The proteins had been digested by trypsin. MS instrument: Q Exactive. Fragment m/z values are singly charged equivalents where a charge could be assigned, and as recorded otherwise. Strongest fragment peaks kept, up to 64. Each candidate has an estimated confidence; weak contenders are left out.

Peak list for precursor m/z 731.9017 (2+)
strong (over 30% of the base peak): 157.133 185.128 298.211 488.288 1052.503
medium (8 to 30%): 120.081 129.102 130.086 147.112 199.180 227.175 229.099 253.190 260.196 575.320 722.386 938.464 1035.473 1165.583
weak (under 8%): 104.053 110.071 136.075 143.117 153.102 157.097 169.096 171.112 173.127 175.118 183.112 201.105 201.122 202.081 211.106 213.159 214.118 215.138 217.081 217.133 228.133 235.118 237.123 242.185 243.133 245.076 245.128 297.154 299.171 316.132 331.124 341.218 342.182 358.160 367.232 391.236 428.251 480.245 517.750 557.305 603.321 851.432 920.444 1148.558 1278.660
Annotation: [(104.053, "immonium M"), (120.081, "immonium F"), (129.102, "y1-H2O"), (130.086, "y1-NH3"), (147.112, "y1"), (157.133, "a2"), (185.128, "b2"), (199.180, "internal LL-CO"), (201.105, "internal PM-CO"), (202.081, "internal NS"), (217.081, "internal SE"), (227.175, "internal LL"), (228.133, "internal LN"), (229.099, "internal PM"), (242.185, "y2-H2O"), (260.196, "y2"), (298.211, "b3"), (316.132, "internal SPM"), (331.124, "internal NSE"), (341.218, "internal LLN"), (342.182, "internal PMI"), (391.236, "y3"), (428.251, "internal LLNS"), (488.288, "y4"), (517.750, "y9-H2O++"), (557.305, "y5-H2O"), (575.320, "y5"), (722.386, "y6"), (851.432, "y7"), (920.444, "y8-H2O"), (938.464, "y8"), (1035.473, "y9-NH3"), (1052.503, "y9"), (1148.558, "y10-NH3"), (1165.583, "y10"), (1278.660, "y11")]
Potential peptides:
* ALLLNSEFSPMIK	0.99
Chemical formula: C67H111N15O19S
Monoisotopic mass: 1461.7901 Da
Matched intensity: 86%
Bonds covered: 11 of 12
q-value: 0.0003
Measured neutral mass: 1461.789 Da